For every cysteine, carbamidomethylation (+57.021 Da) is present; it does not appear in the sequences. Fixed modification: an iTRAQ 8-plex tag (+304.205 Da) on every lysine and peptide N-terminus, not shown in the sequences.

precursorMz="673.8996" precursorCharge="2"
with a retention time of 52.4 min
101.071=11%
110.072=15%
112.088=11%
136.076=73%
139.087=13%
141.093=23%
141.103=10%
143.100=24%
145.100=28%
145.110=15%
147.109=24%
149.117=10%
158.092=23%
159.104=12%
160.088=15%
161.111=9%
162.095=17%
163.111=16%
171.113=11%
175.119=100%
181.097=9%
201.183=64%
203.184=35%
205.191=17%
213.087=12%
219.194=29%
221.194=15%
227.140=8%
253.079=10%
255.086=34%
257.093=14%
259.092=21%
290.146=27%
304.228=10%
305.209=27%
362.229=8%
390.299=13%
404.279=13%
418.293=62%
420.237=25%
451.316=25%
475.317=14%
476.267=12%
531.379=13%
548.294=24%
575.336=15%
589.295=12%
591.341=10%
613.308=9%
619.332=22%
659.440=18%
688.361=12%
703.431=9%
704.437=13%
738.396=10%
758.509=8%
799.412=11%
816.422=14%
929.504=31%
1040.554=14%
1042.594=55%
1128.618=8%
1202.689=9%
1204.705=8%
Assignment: LLQVAVEDR (confident, 99%)
Molecular formula: C52[13C]7H103N16[15N]O18; Calculated monoisotopic mass: 1345.7872 Da; Intensity explained: 27%; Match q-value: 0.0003; Protein: Dystrophin (DMD, P11532); Position in protein: 3026-3034; Residues whose order the peaks leave open: A5-E7
Assignments: 101.071 immonium Q, 112.088 immonium R-NH3, 158.092 y1-NH3, 175.119 y1, 290.146 y2, 390.299 a1, 418.293 b1, 531.379 b2, 589.295 y5, 659.440 b3, 688.361 y6, 758.509 b4, 816.422 y7, 929.504 y8

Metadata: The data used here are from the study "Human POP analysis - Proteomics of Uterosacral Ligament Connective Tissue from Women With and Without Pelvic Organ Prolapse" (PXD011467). The sample was sourced from Homo sapiens. Sample conditions: material: uterosacral ligament connective tissue. Proteolysis: trypsin. Spectra from Q Exactive.